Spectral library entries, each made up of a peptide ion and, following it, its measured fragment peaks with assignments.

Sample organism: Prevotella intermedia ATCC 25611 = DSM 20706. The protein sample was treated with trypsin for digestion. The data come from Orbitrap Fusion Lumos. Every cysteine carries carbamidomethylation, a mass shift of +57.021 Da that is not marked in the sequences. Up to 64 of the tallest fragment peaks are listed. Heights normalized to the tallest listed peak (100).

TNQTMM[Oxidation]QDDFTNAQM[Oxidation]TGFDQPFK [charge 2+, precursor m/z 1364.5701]
129.1018,6 (y1-18)
147.1124,11 (y1)
212.1026,10 (int QT-18)
216.0975,15 (b2)
217.1330,18 (int PF-28)
230.1133,9 (int QT)
233.1242,6
243.1085,7 (int NQ)
245.1281,14 (int PF)
276.1009,12 (int M[Oxidation]Q)
279.0828,6 (int MM[Oxidation])
294.1810,19 (y2)
326.1455,9 (b3-18)
327.1298,12 (b3-17)
344.1563,21 (b3)
373.2233,7 (y3-18)
380.1303,6 (int TMM[Oxidation])
391.1281,9 (int M[Oxidation]QD)
391.2339,100 (y3)
410.1669,14
427.1935,24 (b4-18)
428.1773,11 (b4-17)
445.2041,25 (b4)
500.2465,8
501.2821,29 (y4-18)
502.2664,57 (y4-17)
506.1552,15 (int M[Oxidation]QDD)
508.1891,6 (int QTMM[Oxidation])
519.2925,34 (y4)
541.2076,8
549.2301,7
558.2341,14 (b5-18)
559.2213,6 (b5-17)
576.2451,10 (b5)
634.3198,31 (y5)
637.1964,6
659.2814,6 (b6-64)
688.2426,6
696.2664,6
705.2702,6 (b6-18)
706.2585,7 (b6-17)
723.2800,6 (b6)
781.3878,13 (y6)
838.4095,51 (y7)
939.4572,45 (y8)
1022.4946,31 (y9-64)
1086.4919,25 (y9)
1133.5280,15
1150.5525,14 (y10-64)
1197.5281,14 (y10-17)
1214.5509,15 (y10)
1221.5894,23 (y11-64)
1285.5872,19 (y11)
1317.1270,6
1317.6268,14
1335.6318,22 (y12-64)
1399.6313,21 (y12)
1436.6794,18 (y13-64)
1500.6780,20 (y13)
1583.7482,9 (y14-64)
1647.7457,8 (y14)
1698.7769,7 (y15-64)
1762.7703,7 (y15)
1813.8019,7 (y16-64)
Match probability: 0.99

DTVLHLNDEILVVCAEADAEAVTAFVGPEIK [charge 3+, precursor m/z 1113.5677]
115.0260,10
116.6972,9
121.8313,8
124.2000,9
132.7936,9
133.0426,10 (Imm-C(cam))
134.7512,11
136.0755,11
140.3119,10
144.7975,10
147.1128,23 (y1)
232.0745,13 (int CA)
250.1193,25
256.3668,12
259.6305,12
260.1965,19 (y2)
278.1137,34
361.1182,25 (int CAE)
372.9223,17
383.3012,14
409.1553,21
410.0923,14
419.2263,19 (int VTAF)
432.1558,22 (int CAEA)
456.5443,15
460.1879,20 (int VCAE)
486.2936,65 (y4)
532.3109,16
543.3148,100 (y5)
547.1842,21
632.3342,39 (b11^2)
641.5215,15
642.3829,48 (y6)
663.3472,19
679.3796,19 (b6)
789.4509,36 (y7)
811.8487,17
860.4872,35 (y8)
961.5394,57 (y9)
963.5318,21
1037.4916,57 (b9)
1060.6128,28 (y10)
1122.5829,23 (a10)
1131.6409,41 (y11)
1150.5754,87 (b10)
1219.6381,17
1237.6143,24
1260.6801,33 (y12)
1263.6614,76 (b11)
1265.6799,19
1270.7186,21
1359.2623,15
1362.7255,98 (b12)
1368.8347,16
1424.6831,19
1446.7494,18 (y14)
1461.7979,53 (b13)
Match probability: 0.99

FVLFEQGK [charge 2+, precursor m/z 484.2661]
84.0807,2 (Imm-K-17)
86.0962,8 (Imm-L/I)
101.0707,2 (Imm-Q)
120.0807,92 (Imm-F)
129.1022,3 (y1-18)
147.0764,1
147.1129,2 (y1)
185.1650,3 (int VL-28)
186.0876,1 (int QG)
186.1238,2 (y2-18)
204.1344,8 (y2)
213.1601,2 (int VL)
219.1130,7
219.1494,100 (a2)
233.1652,8 (int LF-28)
240.0981,2 (int EQ-18)
244.1660,2
247.1445,31 (b2)
258.1089,3 (int EQ)
261.1602,9 (int LF)
270.1457,1
277.1188,3 (int FE)
314.1827,7 (y3-18)
315.1667,12 (y3-17)
331.1976,1
332.1935,16 (y3)
360.2287,2 (b3)
361.1985,1 (y6^2)
390.2029,5 (int LFE)
405.1776,4 (int FEQ)
407.2298,4
426.1991,3
443.2257,9 (y4-18)
461.2363,16 (y4)
462.1991,1 (int FEQG)
518.2618,3 (int LFEQ)
575.2828,2
591.2803,2 (y5-17)
608.3048,33 (y5)
650.2899,1
703.3788,2 (y6-18)
704.3649,3 (y6-17)
721.3889,70 (y6)
820.4572,8 (y7)
Match probability: 0.99